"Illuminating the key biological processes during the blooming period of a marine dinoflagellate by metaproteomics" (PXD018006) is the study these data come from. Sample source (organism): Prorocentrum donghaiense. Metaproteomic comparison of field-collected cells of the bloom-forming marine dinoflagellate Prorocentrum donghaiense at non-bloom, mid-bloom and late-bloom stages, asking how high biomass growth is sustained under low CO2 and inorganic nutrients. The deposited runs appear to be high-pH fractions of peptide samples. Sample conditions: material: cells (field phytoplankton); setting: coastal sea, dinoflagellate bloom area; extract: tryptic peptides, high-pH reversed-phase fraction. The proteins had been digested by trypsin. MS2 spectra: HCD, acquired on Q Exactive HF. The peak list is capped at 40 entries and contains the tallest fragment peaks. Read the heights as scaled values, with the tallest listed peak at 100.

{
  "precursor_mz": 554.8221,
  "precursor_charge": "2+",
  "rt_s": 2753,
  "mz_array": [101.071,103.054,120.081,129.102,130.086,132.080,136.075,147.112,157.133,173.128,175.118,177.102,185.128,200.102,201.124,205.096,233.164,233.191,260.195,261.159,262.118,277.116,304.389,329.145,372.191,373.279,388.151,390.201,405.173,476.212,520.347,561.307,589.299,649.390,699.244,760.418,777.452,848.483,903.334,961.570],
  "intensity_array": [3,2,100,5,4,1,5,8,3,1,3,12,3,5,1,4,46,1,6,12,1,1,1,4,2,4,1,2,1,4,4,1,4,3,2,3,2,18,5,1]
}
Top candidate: FLAQEFLLK
Certainty: 99%
Mods: none; Formula: C55H85N11O13; Monoisotopic mass: 1107.6328 Da; Matched intensity: 86%; Bonds covered: 8 of 8; Neutral mass: 1107.630 Da; Termini: one end was not made by the enzyme; Order not shown by the fragments: none
Assigned peaks: Q immonium at 101.071, F immonium at 120.081, y(1)-H2O+ at 129.102, y(1)-NH3+ at 130.086, y(1)+ at 147.112, int. LA-CO at 157.133, int. LA at 185.128, int. AQ at 200.102, a(2)+ at 233.164, y(2)+ at 260.195, b(2)+ at 261.159, int. EF at 277.116, int. AQE at 329.145, int. EFL-H2O at 372.191, y(3)+ at 373.279, int. EFL at 390.201, int. QEF at 405.173, int. AQEF at 476.212, y(4)+ at 520.347, b(5)+ at 589.299, y(5)+ at 649.390, y(6)-NH3+ at 760.418, y(6)+ at 777.452, y(7)+ at 848.483, y(8)+ at 961.570